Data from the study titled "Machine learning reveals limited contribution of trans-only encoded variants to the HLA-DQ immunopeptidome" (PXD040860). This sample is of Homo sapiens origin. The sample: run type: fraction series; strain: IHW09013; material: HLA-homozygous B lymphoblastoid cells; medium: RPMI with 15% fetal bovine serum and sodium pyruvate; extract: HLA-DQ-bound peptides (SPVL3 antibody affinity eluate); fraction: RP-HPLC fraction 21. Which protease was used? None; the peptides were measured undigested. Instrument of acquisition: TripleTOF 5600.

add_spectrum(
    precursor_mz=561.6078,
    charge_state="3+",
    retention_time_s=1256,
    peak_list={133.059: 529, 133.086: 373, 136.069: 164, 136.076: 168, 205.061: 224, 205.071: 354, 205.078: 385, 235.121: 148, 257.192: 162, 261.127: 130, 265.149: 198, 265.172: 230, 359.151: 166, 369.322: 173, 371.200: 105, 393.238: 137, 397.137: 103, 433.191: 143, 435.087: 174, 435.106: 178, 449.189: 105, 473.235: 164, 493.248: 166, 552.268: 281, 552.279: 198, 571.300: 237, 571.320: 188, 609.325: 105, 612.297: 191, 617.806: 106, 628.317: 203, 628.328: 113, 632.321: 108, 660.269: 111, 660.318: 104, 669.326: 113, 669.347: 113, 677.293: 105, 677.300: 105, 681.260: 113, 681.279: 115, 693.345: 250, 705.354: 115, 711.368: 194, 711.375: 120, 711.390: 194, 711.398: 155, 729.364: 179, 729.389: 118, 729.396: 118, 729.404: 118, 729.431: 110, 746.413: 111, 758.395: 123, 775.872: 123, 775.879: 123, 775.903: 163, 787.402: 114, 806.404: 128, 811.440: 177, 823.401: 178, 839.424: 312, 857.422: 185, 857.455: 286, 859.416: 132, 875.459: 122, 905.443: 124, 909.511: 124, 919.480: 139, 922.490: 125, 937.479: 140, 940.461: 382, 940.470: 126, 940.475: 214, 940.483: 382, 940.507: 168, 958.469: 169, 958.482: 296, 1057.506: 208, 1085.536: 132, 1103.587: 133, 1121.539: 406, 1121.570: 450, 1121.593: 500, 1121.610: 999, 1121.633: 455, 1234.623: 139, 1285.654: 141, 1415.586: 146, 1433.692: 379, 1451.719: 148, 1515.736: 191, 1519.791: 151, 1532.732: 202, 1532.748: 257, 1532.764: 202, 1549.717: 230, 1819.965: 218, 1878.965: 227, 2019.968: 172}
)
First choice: VPSSSLGTQTYICNVN
Conf.: confident, 99%
Molecular formula: C71H115N19O26S | Monoisotopic mass: 1681.7981 Da | Mass error: +2.0 ppm | Share of listed intensity explained: 20% | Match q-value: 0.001 | Neutral mass: 1681.802 Da | Residues the ladder does not order: V1-S4, S5-L6, C13-N14
Peak annotations:
mz,ion
133.059,y1
136.076,immonium Y
371.200,b4
449.189,y4
571.300,b6
628.328,b7
711.368,b8-H2O
729.389,b8
839.424,b9-H2O
857.422,b9
940.475,b10-H2O
958.482,b10
1121.539,b11
1234.623,b12
1433.692,b14-H2O
1451.719,b14
1532.748,b15-H2O